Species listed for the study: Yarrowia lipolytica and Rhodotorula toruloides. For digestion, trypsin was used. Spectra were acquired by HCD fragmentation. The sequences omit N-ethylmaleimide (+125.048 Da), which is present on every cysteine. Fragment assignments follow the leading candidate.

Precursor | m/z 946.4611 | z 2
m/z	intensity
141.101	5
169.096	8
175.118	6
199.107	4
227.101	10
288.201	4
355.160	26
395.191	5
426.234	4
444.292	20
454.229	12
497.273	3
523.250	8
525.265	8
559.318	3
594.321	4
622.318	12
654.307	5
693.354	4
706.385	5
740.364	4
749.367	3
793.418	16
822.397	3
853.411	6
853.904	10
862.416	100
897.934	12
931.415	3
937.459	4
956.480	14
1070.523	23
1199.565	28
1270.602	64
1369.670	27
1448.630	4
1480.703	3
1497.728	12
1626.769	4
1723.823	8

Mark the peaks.
y(1) 175.118, y(2) 288.201, y(4) 444.292, y(5) 559.318, y(6) 706.385, y(7) 793.418, y(8) 956.480, y(9) 1070.523, y(10) 1199.565, y(11) 1270.602, y(12) 1369.670, y(13) 1497.728, y(13)^2+ 749.367, y(14) 1626.769, y(15) 1723.823, y(15)^2+ 862.416, y(16)^2+ 897.934, b(2) 169.096, b(4) 395.191, b(5) 523.250, b(6) 622.318, b(7) 693.354, b(8) 822.397, b(13) 1448.630, y(13)-NH3 1480.703, y(13)-H2O^2+ 740.364, y(15)-H2O^2+ 853.411, y(15)-NH3^2+ 853.904, a(2) 141.101, a(6) 594.321, p-H2O^2+ 937.459, int PE-CO 199.107, int PE 227.101, int PEQ 355.160, int PEQV 454.229, int PEQVA 525.265, int PEQVAE 654.307

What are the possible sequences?
PAPEQVAENYSFDGVIR
Probability: 0.99

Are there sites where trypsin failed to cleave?
Missed sites: 0.

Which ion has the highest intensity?
The ion observed at m/z 862.416 is y(15)^2+. It represents the last 15 residues (PEQVAENYSFDGVIR), charge 2+.

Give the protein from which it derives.
S-formylglutathione hydrolase (Rt10032_c12g4695, A0A511KJW1, Rhodotorula toruloides), residues 2 to 18; number of other genes with the same peptide: 2.

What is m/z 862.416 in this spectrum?
Ion y(15)^2+ is the peak at m/z 862.416: the last 15 residues (PEQVAENYSFDGVIR), charge 2+.